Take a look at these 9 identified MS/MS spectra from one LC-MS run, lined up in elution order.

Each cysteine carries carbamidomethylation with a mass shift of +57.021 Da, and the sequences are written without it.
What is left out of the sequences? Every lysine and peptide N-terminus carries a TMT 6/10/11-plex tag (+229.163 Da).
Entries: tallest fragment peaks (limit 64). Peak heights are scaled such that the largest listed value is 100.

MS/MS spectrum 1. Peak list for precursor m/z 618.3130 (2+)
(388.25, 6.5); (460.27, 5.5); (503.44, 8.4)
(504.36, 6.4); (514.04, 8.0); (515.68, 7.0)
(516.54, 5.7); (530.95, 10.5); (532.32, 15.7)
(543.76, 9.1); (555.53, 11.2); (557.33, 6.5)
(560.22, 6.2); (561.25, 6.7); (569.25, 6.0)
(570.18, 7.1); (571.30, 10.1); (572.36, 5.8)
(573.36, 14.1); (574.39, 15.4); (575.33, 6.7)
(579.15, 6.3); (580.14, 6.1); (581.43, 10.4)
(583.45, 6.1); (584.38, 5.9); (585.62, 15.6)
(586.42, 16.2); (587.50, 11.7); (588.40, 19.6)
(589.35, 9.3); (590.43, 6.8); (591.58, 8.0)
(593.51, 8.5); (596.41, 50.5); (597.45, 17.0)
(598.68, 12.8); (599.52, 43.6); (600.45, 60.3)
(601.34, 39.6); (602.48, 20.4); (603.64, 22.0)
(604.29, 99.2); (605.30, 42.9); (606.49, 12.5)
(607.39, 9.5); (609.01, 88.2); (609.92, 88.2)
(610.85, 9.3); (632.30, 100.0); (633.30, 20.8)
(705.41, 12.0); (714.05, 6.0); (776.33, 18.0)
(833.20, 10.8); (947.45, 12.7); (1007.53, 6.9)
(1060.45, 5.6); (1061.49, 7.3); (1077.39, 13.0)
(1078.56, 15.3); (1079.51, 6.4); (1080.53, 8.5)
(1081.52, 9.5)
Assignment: GTTDTAGNNR (prob. 0.99)
Modifications: only the fixed ones | Chemical formula: C45[13C]4H83N16[15N]O20 | Error: +0.8 ppm | From protein: Translocation and assembly module TamB C-terminal domain-containing protein (Synpcc7942_1788, Q31MA1)
Ion assignments:
632.30 y6
604.29 b4
609.01 parent-18^2
605.30 b4 M+1
633.30 y6 M+1
776.33 b6
586.42 b4-18
947.45 b8
705.41 b5
1061.49 b9
388.25 b2
460.27 y4

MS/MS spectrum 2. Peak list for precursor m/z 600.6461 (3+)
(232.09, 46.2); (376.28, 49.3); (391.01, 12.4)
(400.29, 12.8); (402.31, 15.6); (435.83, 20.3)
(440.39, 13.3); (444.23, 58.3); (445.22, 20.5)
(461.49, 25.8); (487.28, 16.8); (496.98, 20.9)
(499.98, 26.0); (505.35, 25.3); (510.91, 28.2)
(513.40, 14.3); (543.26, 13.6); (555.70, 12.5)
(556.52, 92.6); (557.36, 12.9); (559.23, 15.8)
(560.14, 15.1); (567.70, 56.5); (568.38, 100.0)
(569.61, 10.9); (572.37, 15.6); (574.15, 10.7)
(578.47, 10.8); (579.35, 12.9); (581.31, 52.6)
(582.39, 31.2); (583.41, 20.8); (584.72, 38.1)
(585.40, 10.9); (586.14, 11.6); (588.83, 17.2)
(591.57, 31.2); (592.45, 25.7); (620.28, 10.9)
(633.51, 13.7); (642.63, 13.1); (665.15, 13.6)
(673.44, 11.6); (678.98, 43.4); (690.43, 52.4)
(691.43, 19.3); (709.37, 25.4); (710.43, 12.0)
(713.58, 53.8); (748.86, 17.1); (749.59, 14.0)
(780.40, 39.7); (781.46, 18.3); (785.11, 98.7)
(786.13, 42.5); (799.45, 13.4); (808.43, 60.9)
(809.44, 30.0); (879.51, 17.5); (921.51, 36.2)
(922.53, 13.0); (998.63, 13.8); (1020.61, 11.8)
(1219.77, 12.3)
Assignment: GGTFTDIVAQHPDGR (prob. 0.99)
Modifications: only the fixed ones | Chemical formula: C75[13C]4H123N22[15N]O25 | Error: -0.0 ppm
Ion assignments:
785.11 b13^2
808.43 b6
444.23 y4
581.31 y5
232.09 y2
780.40 y7
921.51 b7
809.44 b6 M+1
510.91 b8^2
461.49 b7^2
709.37 y6
496.98 y9^2
781.46 y7 M+1
879.51 y8
440.39 y8^2
922.53 b7 M+1
391.01 y7^2
1219.77 b10
710.43 y6 M+1
1020.61 b8

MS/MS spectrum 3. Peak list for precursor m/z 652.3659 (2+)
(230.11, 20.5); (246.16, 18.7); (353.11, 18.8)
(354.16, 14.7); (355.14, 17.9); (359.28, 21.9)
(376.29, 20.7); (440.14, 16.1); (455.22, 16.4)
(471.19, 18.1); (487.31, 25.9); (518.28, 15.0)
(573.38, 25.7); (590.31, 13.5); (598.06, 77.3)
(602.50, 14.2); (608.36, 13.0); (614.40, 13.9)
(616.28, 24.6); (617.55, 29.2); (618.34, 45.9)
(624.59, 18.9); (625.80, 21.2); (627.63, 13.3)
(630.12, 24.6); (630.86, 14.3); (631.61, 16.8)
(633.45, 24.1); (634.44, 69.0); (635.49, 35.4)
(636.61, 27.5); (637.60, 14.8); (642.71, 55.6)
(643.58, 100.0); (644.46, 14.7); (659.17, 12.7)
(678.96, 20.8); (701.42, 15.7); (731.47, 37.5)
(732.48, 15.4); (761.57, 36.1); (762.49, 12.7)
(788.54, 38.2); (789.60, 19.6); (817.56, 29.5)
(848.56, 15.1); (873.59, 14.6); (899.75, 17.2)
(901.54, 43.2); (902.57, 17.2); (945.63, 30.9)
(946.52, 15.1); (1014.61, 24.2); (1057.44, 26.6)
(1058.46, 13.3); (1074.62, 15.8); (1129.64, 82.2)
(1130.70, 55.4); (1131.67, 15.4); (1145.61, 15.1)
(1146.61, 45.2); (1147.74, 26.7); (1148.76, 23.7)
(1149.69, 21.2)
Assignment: EQMIGLIDR (prob. 0.99)
Modifications: only the fixed ones | Chemical formula: C53[13C]4H99N14[15N]O17S | Error: +0.3 ppm
Ion assignments:
643.58 parent-18^2
1129.64 b8
1130.70 b8 M+1
618.34 b3
901.54 b6
788.54 b5
731.47 b4
945.63 y8
817.56 y7
487.31 b2
573.38 y5
1014.61 b7
359.28 b1
789.60 b5 M+1
902.57 b6 M+1
732.48 b4 M+1
946.52 y8 M+1
873.59 a6
590.31 a3

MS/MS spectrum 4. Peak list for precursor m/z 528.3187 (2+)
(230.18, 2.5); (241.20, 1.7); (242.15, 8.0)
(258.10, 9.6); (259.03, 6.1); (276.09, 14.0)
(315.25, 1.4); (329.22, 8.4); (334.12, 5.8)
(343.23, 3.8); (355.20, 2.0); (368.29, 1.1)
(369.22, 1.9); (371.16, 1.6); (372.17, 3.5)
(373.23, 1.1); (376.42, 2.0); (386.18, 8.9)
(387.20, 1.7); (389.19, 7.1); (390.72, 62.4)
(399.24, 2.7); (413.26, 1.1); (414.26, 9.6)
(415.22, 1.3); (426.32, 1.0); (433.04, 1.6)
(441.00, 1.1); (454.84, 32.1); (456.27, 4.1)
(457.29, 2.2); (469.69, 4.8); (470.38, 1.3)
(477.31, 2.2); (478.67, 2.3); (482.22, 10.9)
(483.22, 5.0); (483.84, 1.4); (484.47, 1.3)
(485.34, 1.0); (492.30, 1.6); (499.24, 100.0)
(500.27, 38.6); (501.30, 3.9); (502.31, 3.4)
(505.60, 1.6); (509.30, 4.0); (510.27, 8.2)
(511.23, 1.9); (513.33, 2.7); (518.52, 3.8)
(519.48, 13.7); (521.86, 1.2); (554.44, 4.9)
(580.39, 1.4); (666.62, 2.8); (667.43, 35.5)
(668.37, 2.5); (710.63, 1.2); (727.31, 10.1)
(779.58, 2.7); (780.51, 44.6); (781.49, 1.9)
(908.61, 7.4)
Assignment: VPQILQE (prob. 0.99)
Modifications: only the fixed ones | Chemical formula: C45[13C]4H83N10[15N]O14 | Error: +0.3 ppm
Ion assignments:
780.51 b5
667.43 b4
276.09 y2
519.48 parent-18^2
727.31 y6
258.10 y2-18
329.22 b1
908.61 b6
389.19 y3
554.44 b3
372.17 y3-17
668.37 b4 M+1
781.49 b5 M+1
373.23 y3-17 M+1

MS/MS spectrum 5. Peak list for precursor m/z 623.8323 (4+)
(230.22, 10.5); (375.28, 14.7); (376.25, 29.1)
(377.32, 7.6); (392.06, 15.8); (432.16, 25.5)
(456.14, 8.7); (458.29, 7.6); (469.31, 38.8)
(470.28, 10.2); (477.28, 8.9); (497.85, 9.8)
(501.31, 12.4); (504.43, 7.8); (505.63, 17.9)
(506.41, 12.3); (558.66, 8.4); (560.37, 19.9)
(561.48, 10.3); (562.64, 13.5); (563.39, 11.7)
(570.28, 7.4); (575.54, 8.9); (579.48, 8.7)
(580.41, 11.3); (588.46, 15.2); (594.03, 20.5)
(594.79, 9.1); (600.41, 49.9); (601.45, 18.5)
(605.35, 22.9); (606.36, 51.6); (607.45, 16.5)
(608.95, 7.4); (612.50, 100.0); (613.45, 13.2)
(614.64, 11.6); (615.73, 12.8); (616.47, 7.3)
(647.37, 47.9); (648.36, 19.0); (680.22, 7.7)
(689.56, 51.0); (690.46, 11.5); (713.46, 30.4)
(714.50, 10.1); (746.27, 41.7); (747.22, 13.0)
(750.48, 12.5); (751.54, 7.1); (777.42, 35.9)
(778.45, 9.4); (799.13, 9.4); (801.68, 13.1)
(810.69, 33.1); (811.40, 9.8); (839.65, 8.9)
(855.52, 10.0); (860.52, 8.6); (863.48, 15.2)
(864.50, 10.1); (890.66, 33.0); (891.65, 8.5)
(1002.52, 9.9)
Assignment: EAAVLCEIEQELEHRPALR (prob. 0.99)
Modifications: only the fixed ones | Chemical formula: C104[13C]4H179N30[15N]O34S | Error: -2.2 ppm | From protein: Co-chaperone DjlA N-terminal domain-containing protein (Synpcc7942_1506, Q31N33)
Ion assignments:
612.50 y5
689.56 y11^2
600.41 b4
746.27 y12^2
810.69 y13^2
890.66 y14^2
713.46 b5
601.45 b4 M+1
375.28 y6^2
613.45 y5 M+1
501.31 b3
714.50 b5 M+1
855.52 b6-18
1002.52 b7
497.85 y12^3
799.13 b12-18^2
456.14 y4
860.52 y7-18

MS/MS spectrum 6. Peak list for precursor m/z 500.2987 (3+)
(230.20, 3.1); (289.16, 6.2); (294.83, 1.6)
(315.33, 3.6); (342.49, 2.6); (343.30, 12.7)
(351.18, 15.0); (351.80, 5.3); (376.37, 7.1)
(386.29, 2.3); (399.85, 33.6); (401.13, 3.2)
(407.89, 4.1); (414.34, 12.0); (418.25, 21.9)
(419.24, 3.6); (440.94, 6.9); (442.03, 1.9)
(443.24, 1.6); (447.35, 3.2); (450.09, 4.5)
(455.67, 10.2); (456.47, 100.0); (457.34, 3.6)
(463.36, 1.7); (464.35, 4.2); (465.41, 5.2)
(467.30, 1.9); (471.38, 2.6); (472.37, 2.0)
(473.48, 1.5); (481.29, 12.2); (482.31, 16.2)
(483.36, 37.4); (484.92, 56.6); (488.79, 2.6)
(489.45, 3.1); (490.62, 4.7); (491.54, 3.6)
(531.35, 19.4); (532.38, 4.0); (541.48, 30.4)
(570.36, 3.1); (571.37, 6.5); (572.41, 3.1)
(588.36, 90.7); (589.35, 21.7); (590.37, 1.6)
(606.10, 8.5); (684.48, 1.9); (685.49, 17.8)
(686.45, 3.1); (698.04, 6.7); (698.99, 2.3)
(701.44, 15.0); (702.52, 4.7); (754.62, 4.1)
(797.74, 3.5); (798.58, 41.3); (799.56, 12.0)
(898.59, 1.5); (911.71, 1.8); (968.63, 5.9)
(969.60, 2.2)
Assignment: NLDLLLGLENR (prob. 0.99)
Modifications: only the fixed ones | Chemical formula: C63[13C]4H116N17[15N]O20 | Error: +1.7 ppm | From protein: Septum site-determining protein MinD (Synpcc7942_0896, Q31PU3)
Ion assignments:
456.47 b6^2
588.36 y5
484.92 b7^2
798.58 b5
399.85 b5^2
541.48 b8^2
418.25 y3
589.35 y5 M+1
531.35 y4
685.49 b4
351.18 y6^2
701.44 y6
799.56 b5 M+1
606.10 b9^2
571.37 y5-17
289.16 y2
968.63 b7
702.52 y6 M+1
464.35 y8^2
407.89 y7^2
419.24 y3 M+1
447.35 b6-18^2
686.45 b4 M+1
969.60 b7 M+1
911.71 b6

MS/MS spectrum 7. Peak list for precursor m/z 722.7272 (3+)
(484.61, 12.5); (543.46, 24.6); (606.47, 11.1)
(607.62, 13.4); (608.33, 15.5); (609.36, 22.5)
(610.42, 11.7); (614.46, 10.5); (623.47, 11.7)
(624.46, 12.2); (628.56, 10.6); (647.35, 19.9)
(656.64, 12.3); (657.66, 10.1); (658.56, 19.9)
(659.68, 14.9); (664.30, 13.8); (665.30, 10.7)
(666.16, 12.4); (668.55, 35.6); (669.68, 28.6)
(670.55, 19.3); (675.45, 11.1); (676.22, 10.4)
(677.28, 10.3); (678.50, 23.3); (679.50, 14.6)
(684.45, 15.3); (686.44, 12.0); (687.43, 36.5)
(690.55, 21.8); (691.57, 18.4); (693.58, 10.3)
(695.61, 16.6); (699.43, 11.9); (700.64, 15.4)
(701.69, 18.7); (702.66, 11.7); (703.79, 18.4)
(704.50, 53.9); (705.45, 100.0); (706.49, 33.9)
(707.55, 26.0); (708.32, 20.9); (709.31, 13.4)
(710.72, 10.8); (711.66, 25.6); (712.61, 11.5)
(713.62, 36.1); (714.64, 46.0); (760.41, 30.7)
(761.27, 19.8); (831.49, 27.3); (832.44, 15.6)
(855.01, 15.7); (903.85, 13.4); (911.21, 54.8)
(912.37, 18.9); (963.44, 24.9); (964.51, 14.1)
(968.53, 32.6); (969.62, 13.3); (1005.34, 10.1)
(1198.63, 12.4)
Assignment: AIAQACQLIHALTGEANR (prob. 0.90)
Modifications: only the fixed ones | Chemical formula: C89[13C]4H157N28[15N]O28S | Error: +0.9 ppm
Ion assignments:
668.55 b10^2
968.53 y9
760.41 y7
831.49 y8
647.35 y6
832.44 y8 M+1
684.45 b5
969.62 y9 M+1
1198.63 b9

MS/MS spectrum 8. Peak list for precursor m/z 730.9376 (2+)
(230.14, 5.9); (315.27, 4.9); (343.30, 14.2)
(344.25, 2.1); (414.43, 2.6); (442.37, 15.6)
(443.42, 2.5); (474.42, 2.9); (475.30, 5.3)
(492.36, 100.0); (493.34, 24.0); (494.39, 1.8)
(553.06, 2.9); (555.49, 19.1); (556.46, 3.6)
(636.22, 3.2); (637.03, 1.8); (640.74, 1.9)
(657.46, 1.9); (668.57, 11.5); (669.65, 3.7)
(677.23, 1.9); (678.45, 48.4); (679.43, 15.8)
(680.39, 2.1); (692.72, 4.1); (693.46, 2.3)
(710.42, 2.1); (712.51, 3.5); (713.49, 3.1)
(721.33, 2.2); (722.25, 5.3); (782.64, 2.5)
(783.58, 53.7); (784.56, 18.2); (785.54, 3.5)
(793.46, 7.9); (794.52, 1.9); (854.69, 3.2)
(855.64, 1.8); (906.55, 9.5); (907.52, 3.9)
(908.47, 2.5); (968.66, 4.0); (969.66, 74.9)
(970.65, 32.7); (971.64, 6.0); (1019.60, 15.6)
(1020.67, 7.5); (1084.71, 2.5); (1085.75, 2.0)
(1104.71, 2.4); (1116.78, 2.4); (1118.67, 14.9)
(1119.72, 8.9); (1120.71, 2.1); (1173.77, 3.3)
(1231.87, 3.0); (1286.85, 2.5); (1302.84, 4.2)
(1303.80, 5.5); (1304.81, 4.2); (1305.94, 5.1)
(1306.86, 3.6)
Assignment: LVLIDADFGLR (prob. 0.99)
Modifications: only the fixed ones | Chemical formula: C65[13C]4H114N15[15N]O18 | Error: +0.3 ppm | From protein: Septum site-determining protein MinD (Synpcc7942_0896, Q31PU3)
Ion assignments:
492.36 y4
969.66 b7
783.58 b5
678.45 y6
970.65 b7 M+1
493.34 y4 M+1
555.49 b3
784.56 b5 M+1
679.43 y6 M+1
442.37 b2
1019.60 y9
1118.67 y10
343.30 b1
668.57 b4
906.55 y8
1119.72 y10 M+1
793.46 y7
1020.67 y9 M+1
475.30 y4-17
315.27 a1
907.52 y8 M+1
669.65 b4 M+1
556.46 b3 M+1
1173.77 b9
854.69 b6
474.42 y4-18
414.43 a2
1286.85 b10
443.42 b2 M+1
1116.78 b8
794.52 y7 M+1
855.64 b6 M+1

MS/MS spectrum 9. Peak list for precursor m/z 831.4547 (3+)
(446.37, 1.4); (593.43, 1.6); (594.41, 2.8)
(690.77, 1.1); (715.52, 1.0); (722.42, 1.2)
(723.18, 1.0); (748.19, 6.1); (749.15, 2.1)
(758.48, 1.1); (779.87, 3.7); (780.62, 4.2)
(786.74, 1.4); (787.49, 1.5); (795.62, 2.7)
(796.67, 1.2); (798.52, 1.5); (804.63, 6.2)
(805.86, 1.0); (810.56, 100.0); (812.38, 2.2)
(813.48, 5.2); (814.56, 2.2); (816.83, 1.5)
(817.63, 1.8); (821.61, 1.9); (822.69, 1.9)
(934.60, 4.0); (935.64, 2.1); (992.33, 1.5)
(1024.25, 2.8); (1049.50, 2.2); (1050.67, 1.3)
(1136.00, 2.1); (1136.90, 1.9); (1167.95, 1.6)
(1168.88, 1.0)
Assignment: TGLM[+15.9949]VRPSNLEDIFVELTGR (prob. 0.90)
Modifications: oxidation on M4 | Chemical formula: C106[13C]4H183N28[15N]O34S | Error: +4.6 ppm | From protein: ATPase (sek0043, Q8GMQ4)
Ion assignments:
934.60 y8
779.87 b12^2
1024.25 b16^2
795.62 y14^2
1049.50 y9
935.64 y8 M+1
1050.67 y9 M+1

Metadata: Sample organism: Synechococcus elongatus PCC 7942 = FACHB-805. Recorded for this sample: strain: PCC 7942; time: dawn; extract: soluble supernatant fraction. Protein digestion was performed with trypsin. Mass spectrometer: Orbitrap Fusion Lumos. Fragmentation method: CID. Fragments were measured at unit resolution, so match them within 0.5 m/z.